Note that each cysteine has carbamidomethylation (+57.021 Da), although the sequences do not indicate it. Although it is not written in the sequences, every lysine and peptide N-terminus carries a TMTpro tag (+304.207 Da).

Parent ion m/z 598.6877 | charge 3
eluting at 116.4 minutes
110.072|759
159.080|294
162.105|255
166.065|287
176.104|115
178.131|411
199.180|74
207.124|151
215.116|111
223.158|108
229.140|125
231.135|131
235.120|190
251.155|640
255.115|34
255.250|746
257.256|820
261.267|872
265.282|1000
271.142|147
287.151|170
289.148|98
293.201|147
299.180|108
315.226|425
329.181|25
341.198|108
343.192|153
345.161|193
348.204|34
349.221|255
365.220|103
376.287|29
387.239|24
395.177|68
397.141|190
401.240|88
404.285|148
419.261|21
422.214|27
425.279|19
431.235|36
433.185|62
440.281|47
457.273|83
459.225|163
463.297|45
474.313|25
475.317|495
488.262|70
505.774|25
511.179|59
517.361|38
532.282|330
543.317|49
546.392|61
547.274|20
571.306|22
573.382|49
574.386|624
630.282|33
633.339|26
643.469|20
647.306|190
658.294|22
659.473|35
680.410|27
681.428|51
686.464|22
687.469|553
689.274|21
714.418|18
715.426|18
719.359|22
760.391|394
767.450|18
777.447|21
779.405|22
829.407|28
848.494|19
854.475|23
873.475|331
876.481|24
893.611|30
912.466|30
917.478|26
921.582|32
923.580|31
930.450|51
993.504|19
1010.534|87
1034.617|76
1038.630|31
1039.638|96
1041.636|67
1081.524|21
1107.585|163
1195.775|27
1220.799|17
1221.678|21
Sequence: VAVLPHILDTGAAGR - 0.99
Modified residues: only the fixed ones
Chemical formula: C74[13C]7H137N21[15N]2O22
Theoretical neutral mass: 1793.0484 Da
Cleavages seen: 10 of 14
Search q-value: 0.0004
Stretches of unproven order: G11-R15
Ions assigned: 431.235 = y5; 532.282 = y6; 647.306 = y7; 760.391 = y8; 873.475 = y9; 1010.534 = y10; 505.774 = y10^2; 1107.585 = y11; 404.285 = b1; 475.317 = b2; 574.386 = b3; 687.469 = b4; 921.582 = b6; 215.116 = y2-NH3; 630.282 = y7-NH3; 993.504 = y10-NH3; 376.287 = a1; 546.392 = a3; 659.473 = a4; 348.204 = int(LPH); 110.072 = Imm-H

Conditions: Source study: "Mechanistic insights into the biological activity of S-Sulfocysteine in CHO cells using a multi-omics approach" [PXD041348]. The sample derives from Cricetulus griseus. Digestion protease: trypsin. Measured on timsTOF Pro.